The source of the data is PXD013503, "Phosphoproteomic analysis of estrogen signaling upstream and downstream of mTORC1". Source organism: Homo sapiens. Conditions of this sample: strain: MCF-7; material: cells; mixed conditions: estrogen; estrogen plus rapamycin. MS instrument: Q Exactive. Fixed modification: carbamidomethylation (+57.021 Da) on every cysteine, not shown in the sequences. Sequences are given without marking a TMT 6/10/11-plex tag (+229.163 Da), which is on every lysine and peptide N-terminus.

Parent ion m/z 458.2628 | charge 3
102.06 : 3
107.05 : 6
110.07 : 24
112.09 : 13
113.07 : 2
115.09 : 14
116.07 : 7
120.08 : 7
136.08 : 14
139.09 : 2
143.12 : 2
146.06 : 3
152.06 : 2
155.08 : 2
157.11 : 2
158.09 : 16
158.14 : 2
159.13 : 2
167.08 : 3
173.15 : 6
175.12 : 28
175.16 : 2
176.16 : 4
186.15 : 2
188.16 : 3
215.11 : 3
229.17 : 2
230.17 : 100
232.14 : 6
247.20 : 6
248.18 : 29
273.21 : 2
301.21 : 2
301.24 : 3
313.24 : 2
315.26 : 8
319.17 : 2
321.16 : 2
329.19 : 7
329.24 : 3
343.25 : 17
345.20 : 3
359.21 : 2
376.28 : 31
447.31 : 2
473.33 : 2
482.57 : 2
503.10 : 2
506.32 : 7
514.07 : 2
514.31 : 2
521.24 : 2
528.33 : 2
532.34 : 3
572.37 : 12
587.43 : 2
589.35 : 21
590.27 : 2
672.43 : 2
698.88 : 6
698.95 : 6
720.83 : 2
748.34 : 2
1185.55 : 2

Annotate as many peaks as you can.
{"y1+ +K": 376.28, "b1+ +I": 343.25, "b2+ +Y": 506.32, "y3-NH3+": 572.37, "b3-H3PO4+": 589.35, "a1+": 315.26, "immonium R-NH3": 112.09, "immonium Y": 136.08, "whole tag": 230.17}

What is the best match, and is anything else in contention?
IYT(+79.97)PGRK
How sure: 99%

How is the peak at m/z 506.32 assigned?
m/z 506.32: b2+, the first 2 residues (IY), charge 1+.

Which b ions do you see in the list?
b1 and b2.

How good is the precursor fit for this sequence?
Against the calculated m/z of 458.2633, the error is -1.1 ppm.